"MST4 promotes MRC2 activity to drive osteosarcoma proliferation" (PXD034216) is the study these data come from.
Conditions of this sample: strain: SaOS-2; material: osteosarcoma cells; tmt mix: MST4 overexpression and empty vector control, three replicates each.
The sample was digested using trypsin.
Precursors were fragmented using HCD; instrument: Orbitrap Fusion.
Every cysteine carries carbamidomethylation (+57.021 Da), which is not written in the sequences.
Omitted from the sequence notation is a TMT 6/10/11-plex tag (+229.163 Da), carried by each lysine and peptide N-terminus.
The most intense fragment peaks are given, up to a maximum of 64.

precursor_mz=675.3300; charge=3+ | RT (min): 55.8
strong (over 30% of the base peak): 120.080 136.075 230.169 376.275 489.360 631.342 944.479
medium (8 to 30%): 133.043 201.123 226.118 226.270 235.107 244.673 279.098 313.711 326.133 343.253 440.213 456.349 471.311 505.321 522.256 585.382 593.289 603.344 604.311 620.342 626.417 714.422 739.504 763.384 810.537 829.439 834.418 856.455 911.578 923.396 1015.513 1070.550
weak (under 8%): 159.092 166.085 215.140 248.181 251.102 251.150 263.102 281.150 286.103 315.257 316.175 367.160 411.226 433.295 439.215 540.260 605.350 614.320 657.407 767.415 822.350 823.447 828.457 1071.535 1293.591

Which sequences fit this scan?
DISSMAMEYFDEK, 98%

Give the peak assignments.
120.080  imm(F)
136.075  imm(Y)
230.169  tag ion
376.275  y1
505.321  y2
620.342  y3
763.384  b5
767.415  y4
834.418  b6

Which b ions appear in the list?
b5 and b6.

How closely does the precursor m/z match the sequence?
We calculate m/z 675.3301, so the error is -0.1 ppm.

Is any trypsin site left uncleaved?
No, none.

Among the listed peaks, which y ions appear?
y1, y2, y3 and y4.